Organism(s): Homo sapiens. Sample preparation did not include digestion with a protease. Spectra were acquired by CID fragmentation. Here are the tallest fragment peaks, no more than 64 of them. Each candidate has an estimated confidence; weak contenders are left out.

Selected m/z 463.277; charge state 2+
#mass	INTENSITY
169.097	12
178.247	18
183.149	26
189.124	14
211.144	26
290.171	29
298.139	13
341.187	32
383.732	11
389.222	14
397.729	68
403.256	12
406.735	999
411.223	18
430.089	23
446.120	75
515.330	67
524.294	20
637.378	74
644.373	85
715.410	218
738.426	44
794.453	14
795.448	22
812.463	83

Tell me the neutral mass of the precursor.
(m/z − 1.00728) × 2 = 924.539 Da.

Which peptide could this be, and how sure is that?
IPAEGRVAL
ID confidence: very high

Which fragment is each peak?
| m/z | ion |
|---|---|
| 515.330 | y5 |
| 644.373 | y6 |
| 715.410 | y7 |
| 812.463 | y8 |
| 406.735 | y8^2 |
| 211.144 | b2 |
| 411.223 | b4 |
| 794.453 | b8 |
| 397.729 | b8^2 |
| 183.149 | a2 |
| 169.097 | internal PA |
| 298.139 | internal PAE |
Probable co-eluting peptide: RPNGVITGL/2 at m/z 463.77, with y2 189.124, y3 290.171, y4 403.256, b5 524.294, b6 637.378, b7 738.426, b8 795.448